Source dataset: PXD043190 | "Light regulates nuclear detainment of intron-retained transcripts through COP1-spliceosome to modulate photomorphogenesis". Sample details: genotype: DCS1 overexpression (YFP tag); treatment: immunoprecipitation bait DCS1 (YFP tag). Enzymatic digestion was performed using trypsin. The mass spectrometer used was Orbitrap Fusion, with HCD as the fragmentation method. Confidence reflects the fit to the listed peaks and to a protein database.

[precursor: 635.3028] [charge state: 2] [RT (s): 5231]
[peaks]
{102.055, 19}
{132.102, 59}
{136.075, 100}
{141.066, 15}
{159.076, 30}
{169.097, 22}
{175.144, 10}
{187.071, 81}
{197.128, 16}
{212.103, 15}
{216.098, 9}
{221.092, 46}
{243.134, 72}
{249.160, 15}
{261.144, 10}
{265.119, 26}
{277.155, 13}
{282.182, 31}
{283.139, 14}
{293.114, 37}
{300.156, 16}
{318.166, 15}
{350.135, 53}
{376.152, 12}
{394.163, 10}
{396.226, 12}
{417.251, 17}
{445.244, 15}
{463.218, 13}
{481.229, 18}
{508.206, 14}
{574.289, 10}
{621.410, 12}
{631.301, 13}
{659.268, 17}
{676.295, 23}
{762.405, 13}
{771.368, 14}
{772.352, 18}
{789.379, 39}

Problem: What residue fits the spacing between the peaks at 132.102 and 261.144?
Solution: Gap 129.042: glutamate (E), residue mass 129.043.

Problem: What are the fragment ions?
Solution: 132.102 [y1+], 261.144 [y2+], 318.166 [y3+], 481.229 [y4+], 762.405 [y7+], 293.114 [b2+], 394.163 [b3+], 508.206 [b4+], 676.295 [b6+], 789.379 [b7+], 243.134 [y2-H2O+], 300.156 [y3-H2O+], 463.218 [y4-H2O+], 376.152 [b3-H2O+], 659.268 [b6-NH3+], 771.368 [b7-H2O+], 772.352 [b7-NH3+], 265.119 [a2+], 159.076 [int(GE-CO)], 169.097 [int(PA)], 187.071 [int(GE)], 212.103 [int(NP)], 216.098 [int(TN)], 221.092 [int(YG)], 249.160 [int(LY-CO)], 277.155 [int(LY)], 282.182 [int(PAL)], 283.139 [int(NPA)], 350.135 [int(YGE)], 396.226 [int(NPAL)], 445.244 [int(PALY)], 102.055 [imm. E], 136.075 [imm. Y]

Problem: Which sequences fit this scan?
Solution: YETNPALYGEL 0.99